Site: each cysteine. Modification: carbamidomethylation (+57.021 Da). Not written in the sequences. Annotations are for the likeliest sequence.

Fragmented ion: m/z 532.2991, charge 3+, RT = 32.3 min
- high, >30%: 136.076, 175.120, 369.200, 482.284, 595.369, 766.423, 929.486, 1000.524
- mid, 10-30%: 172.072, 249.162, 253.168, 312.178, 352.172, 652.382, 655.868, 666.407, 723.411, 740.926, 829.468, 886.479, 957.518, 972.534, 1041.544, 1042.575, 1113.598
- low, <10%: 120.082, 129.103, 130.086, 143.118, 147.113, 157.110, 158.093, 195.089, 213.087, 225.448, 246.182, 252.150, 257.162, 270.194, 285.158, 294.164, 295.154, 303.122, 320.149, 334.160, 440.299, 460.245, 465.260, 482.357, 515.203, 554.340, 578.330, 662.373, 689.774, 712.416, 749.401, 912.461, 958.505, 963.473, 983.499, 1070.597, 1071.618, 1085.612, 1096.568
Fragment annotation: 175.12 y1, 312.18 y2, 369.20 y3, 482.28 y4, 595.37 y5, 666.41 y6, 829.47 y7, 1041.54 y9, 655.87 y11++, 712.42 y12++, 740.93 y13++, 172.07 b2, 285.16 b3, 554.34 b5, 766.42 b7, 929.49 b8, 1000.52 b9, 1113.60 b10, 157.11 y1-H2O, 158.09 y1-NH3, 295.15 y2-NH3, 352.17 y3-NH3, 465.26 y4-NH3, 749.40 b7-NH3, 912.46 b8-NH3, 983.50 b9-NH3, 257.16 a3, 972.53 a9, 1085.61 a10, 195.09 internal GH, 213.09 internal PD, 270.19 internal LR, 440.30 internal GLLR, 136.08 immonium Y
Candidates: {"[Carbamyl]-AGLLRPDYALLGHR": "highly likely"}
PTMs: carbamylation on the N-terminus
Calculated monoisotopic mass: 1593.8740 Da
Error: +0.9 ppm
Share of listed intensity explained: 76%
Bond coverage: 11 of 13
Protein's organism: Homo sapiens
Measured neutral mass: 1593.875 Da
Residues the ladder does not order: L4-R5, P6-D7

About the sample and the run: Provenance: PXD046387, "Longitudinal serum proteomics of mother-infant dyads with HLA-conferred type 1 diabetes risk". Source species: Homo sapiens. Serum diluted in 8 M urea, reduced (DTT), alkylated (IAA), trypsin digested, SepPak desalted; 500 ng on EASY-nLC 1200 with 40 cm C18 column, Q Exactive HF, data-dependent top-15 HCD. Recorded for this sample: material: serum; clinical group: HLA-conferred type 1 diabetes risk. Peptides were produced with trypsin as the protease. Mass spectrometer Q Exactive HF, fragmentation HCD.